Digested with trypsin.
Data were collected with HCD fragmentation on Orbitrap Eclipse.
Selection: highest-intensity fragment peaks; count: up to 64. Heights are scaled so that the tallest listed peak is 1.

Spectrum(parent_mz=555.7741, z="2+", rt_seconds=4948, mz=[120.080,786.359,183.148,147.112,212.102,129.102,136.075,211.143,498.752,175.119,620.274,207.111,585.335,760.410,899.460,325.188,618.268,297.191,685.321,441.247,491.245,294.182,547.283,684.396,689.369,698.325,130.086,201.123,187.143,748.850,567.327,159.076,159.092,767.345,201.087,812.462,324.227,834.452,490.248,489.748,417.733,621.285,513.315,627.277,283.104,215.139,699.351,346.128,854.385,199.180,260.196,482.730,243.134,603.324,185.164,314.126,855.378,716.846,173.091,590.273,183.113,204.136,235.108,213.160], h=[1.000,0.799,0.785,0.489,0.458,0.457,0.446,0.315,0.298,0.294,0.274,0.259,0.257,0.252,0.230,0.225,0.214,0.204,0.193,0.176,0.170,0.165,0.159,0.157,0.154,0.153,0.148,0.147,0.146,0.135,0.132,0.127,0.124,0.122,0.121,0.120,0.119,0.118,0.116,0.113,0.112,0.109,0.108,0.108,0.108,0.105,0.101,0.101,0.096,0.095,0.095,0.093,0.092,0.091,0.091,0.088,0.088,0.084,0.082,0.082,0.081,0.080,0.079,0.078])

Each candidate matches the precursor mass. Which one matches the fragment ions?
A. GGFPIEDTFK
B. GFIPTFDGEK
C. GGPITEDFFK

C fits best. Matched b and y ions per candidate: 3 for A, 1 for B and 9 for C.

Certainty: 0.99
Assignments: 120.080 -> imm(F); 129.102 -> y(1)-H2O; 130.086 -> y(1)-NH3; 147.112 -> y(1); 212.102 -> b(3); 294.182 -> y(2); 297.191 -> a(4); 325.188 -> b(4); 441.247 -> y(3); 489.748 -> y(8)-H2O++; 490.248 -> y(8)-NH3++; 498.752 -> y(8)++; 685.321 -> y(5); 786.359 -> y(6); 899.460 -> y(7)
Probably mixed in: RLDVTVQSFGWSDR/3 at m/z 555.95, with 175.119 -> y(1); 585.335 -> b(5); 620.274 -> y(5); 767.345 -> y(6); 812.462 -> b(7)